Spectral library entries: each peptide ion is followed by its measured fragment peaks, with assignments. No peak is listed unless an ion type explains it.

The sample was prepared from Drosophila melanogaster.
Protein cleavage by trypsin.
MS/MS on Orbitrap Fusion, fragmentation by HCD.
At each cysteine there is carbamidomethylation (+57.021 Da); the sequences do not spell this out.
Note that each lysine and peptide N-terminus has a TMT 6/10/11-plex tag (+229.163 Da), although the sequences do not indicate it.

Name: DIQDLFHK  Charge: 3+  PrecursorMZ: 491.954
110.0712 | 448 [immonium H]
120.0806 | 446 [immonium F]
230.1696 | 295 [tag ion]
244.0923 | 39 [int(QD)]
257.1704 | 384 [y2++]
330.7052 | 66 [y3++]
345.1967 | 243 [b1]
376.2749 | 523 [y1]
430.2862 | 69 [a2]
458.2805 | 253 [b2]
513.3342 | 459 [y2]
558.3425 | 25 [a3]
586.3391 | 131 [b3]
660.4023 | 115 [y3]
684.3379 | 26 [b4-NH3]
701.3654 | 1000 [b4]
786.4540 | 32 [a5]
814.4493 | 149 [b5]
961.5198 | 43 [b6]
Confidence: firm

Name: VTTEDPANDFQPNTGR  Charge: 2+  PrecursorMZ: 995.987
175.1188 | 274 [y1]
230.1695 | 1000 [tag ion]
276.1344 | 111 [int(FQ)]
301.2436 | 246 [a1]
329.2377 | 563 [b1]
398.1664 | 176 [int(DPAN)]
430.2867 | 242 [b2]
527.2563 | 239 [y5-NH3]
531.3344 | 160 [b3]
544.2822 | 223 [y5]
660.3753 | 139 [b4]
775.4021 | 884 [b5]
819.4105 | 409 [y7]
1172.5625 | 189 [b9]
1216.5701 | 751 [y11]
Confidence: firm